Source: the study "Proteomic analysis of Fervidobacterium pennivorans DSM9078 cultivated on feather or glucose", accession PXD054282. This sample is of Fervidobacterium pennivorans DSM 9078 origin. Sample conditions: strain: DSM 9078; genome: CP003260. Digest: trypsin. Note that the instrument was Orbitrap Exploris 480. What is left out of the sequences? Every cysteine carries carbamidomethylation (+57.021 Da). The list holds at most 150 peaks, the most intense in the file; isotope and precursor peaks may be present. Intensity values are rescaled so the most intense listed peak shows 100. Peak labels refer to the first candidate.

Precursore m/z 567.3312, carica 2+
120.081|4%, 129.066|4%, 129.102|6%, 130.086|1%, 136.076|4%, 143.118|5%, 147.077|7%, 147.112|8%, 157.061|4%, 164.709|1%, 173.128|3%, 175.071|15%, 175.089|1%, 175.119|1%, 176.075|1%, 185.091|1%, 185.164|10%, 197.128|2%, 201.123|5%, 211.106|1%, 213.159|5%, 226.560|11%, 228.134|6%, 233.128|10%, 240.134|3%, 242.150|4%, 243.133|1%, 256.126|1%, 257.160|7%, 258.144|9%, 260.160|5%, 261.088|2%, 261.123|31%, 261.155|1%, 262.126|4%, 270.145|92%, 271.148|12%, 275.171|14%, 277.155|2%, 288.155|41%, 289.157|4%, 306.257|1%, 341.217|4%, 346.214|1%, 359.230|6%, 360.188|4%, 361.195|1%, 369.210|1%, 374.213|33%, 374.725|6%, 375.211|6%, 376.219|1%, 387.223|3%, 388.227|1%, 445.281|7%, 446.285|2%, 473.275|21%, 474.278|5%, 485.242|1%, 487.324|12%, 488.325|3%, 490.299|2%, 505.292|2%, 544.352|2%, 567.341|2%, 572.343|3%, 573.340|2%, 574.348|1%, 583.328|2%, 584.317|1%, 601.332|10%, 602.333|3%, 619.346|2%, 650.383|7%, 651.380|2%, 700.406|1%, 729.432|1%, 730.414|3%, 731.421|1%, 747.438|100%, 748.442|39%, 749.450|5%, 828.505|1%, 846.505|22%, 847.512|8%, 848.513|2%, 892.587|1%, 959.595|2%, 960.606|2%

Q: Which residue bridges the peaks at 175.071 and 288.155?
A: Subtraction gives 113.084, which matches the residue mass of leucine or isoleucine (L/I) (113.084).

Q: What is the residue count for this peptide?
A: Residue count: 10.

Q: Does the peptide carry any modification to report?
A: Negative.

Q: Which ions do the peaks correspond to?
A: {"147.112": "y1", "275.171": "y2", "487.324": "y4", "650.383": "y5", "747.438": "y6", "846.505": "y7", "959.595": "y8", "175.071": "b2", "288.155": "b3", "387.223": "b4", "129.102": "y1-H2O", "130.086": "y1-NH3", "257.160": "y2-H2O", "258.144": "y2-NH3", "730.414": "y6-NH3", "157.061": "b2-H2O", "270.145": "b3-H2O", "369.210": "b4-H2O", "147.077": "a2", "260.160": "a3", "359.230": "a4", "173.128": "int(SI-CO)", "185.164": "int(IV-CO)", "197.128": "int(VP)", "201.123": "int(SI)", "213.159": "int(IV)", "228.134": "int(VQ)", "233.128": "int(PY-CO)", "261.123": "int(PY)", "277.155": "int(YI)", "341.217": "int(IVQ)", "473.275": "int(IVPY)", "601.332": "int(PYIVQ)", "136.076": "Imm-Y", "176.075": "b2 M+1", "262.126": "int(PY) M+1", "271.148": "b3-H2O M+1", "289.157": "b3 M+1", "388.227": "b4 M+1", "474.278": "int(IVPY) M+1", "488.325": "y4 M+1", "602.333": "int(PYIVQ) M+1", "651.380": "y5 M+1", "731.421": "y6-NH3 M+1", "748.442": "y6 M+1", "749.450": "y6 M+2", "847.512": "y7 M+1", "848.513": "y7 M+2", "960.606": "y8 M+1"}

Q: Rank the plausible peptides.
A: SSIVPYIVQK (very high)

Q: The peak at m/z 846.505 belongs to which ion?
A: m/z 846.505 is y7: the last 7 residues (VPYIVQK), charge 1+.

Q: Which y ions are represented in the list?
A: y1, y2, y4, y5, y6, y7 and y8.

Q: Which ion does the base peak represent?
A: m/z 747.438, ion y6, the last 6 residues (PYIVQK), charge 1+.